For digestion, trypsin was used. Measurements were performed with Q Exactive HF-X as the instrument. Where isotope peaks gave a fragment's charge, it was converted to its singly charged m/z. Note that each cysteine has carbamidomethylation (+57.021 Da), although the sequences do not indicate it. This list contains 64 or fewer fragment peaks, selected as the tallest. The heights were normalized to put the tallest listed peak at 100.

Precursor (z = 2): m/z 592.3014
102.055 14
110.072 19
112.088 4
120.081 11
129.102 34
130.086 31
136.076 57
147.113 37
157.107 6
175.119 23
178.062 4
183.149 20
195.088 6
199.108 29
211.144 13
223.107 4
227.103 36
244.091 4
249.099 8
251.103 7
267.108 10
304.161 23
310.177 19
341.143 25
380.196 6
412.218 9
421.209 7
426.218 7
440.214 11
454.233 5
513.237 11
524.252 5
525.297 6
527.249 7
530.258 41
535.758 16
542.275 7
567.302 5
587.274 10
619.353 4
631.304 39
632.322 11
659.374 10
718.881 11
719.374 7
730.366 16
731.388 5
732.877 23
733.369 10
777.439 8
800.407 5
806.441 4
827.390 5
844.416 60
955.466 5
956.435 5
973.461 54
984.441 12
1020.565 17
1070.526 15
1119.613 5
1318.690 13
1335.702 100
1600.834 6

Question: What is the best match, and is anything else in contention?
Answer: PIDNLTPEER 0.95

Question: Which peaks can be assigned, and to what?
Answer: 175.119 y1; 304.161 y2; 530.258 y4; 631.304 y5; 973.461 y8; 211.144 b2; 440.214 b4; 157.107 y1-H2O; 421.209 y7-NH3^2+; 956.435 y8-NH3; 183.149 a2; 412.218 a4; 102.055 immonium E; 112.088 immonium R-NH3